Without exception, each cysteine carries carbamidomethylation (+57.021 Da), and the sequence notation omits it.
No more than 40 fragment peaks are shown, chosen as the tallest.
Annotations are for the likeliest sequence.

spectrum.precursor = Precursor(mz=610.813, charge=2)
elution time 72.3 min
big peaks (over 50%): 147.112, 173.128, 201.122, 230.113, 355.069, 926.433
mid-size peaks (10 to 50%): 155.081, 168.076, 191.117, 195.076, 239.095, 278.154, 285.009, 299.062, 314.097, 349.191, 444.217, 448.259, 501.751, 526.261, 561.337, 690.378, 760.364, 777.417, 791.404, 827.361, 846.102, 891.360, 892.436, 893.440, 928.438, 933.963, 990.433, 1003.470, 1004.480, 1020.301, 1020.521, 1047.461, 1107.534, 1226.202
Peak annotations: 147.112 = y(1); 173.128 = a(2); 201.122 = b(2); 278.154 = y(2); 349.191 = y(3); 444.217 = b(4); 448.259 = y(4); 501.751 = y(9)-H2O++; 561.337 = y(5); 690.378 = y(6); 777.417 = y(7); 892.436 = y(8); 893.440 = y(8) isotope; 926.433 = b(9)-NH3; 1003.470 = y(9)-NH3; 1004.480 = y(9)-NH3 isotope; 1020.521 = y(9); 1107.534 = y(10)
Call: LSQDSEIVAMK [near certain]
PTMs: none | Monoisotopic mass: 1219.6118 Da | Order not shown by the fragments: none

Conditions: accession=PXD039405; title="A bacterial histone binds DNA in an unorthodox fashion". Sample details: organism: Bdellovibrio bacteriovorus; material: cells; extract: whole cell extract; method: Q Exactive, HCD, 120 min gradient. The proteins had been digested by trypsin. MS2 fragmentation method: HCD.